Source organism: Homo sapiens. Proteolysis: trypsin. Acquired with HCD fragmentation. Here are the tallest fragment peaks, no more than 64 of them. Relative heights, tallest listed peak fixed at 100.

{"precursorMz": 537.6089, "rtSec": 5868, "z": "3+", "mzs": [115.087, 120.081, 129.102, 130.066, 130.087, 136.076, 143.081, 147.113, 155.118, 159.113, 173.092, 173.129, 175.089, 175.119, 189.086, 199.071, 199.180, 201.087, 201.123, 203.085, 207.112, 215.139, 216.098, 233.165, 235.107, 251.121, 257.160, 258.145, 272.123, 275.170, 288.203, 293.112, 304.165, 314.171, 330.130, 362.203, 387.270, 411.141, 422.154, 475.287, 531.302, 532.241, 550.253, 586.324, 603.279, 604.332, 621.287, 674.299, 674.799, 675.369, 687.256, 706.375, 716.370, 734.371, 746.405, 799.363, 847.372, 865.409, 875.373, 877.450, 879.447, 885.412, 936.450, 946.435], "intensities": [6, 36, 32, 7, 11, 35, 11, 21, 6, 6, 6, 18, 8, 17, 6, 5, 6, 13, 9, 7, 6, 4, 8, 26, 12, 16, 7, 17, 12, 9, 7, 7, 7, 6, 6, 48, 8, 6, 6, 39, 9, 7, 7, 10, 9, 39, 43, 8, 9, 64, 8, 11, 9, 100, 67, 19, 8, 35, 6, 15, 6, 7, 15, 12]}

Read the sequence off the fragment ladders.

Precursor record: m/z 537.6089 | charge 3+ | neutral mass 1609.805 Da.

y ladder, starting at 19.018 for water plus a proton, read from the C-terminus:
y1 147.113: +128.095 = K
y2 275.170: +128.057 = Q
y3 362.203: +87.033 = S
y4 475.287: +113.084 = L/I
y5 604.332: +129.045 = E
y6 675.369: +71.037 = A
y7 746.405: +71.036 = A
y8 877.450: +131.045 = M
Subtracting the last y ion from MH+: 733.36 = residues left unassigned

Series: b; read from: N-terminus; start: a proton (1.007):
b(n) 550.253: +549.246 = residues left unassigned
b(n) 621.287: +71.034 = A
b(n) 734.371: +113.084 = L/I
b(n) 865.409: +131.038 = M
b(n) 936.450: +71.041 = A

From these steps alone: <549.246>ALMAAELSQK. L stands for leucine or isoleucine, which have the same mass.

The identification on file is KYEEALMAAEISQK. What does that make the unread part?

- KYEE: calculated 549.243, observed 549.246
Whole peptide: calculated 1609.802 Da, measured 1609.805.

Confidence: 0.99
Assigned peaks: 115.09 (int(AA-CO)), 129.10 (y1-H2O), 130.09 (y1-NH3), 136.08 (imm(Y)), 143.08 (int(AA)), 147.11 (y1), 173.09 (y3-NH3^2), 173.13 (int(IS-CO)), 175.09 (int(MA-CO)), 201.09 (int(EA)), 201.12 (int(IS)), 203.09 (int(MA)), 216.10 (int(SQ)), 257.16 (y2-H2O), 258.15 (y2-NH3), 272.12 (int(AAE)), 275.17 (y2), 293.11 (int(YE)), 314.17 (int(EAL)), 330.13 (int(EEA)), 362.20 (y3), 422.15 (int(YEE)), 475.29 (y4), 532.24 (b4-H2O), 550.25 (b4), 586.32 (y5-H2O), 603.28 (b5-H2O), 604.33 (y5), 621.29 (b5), 675.37 (y6), 706.38 (a6), 716.37 (b6-H2O), 734.37 (b6), 746.41 (y7), 865.41 (b7), 877.45 (y8), 936.45 (b8)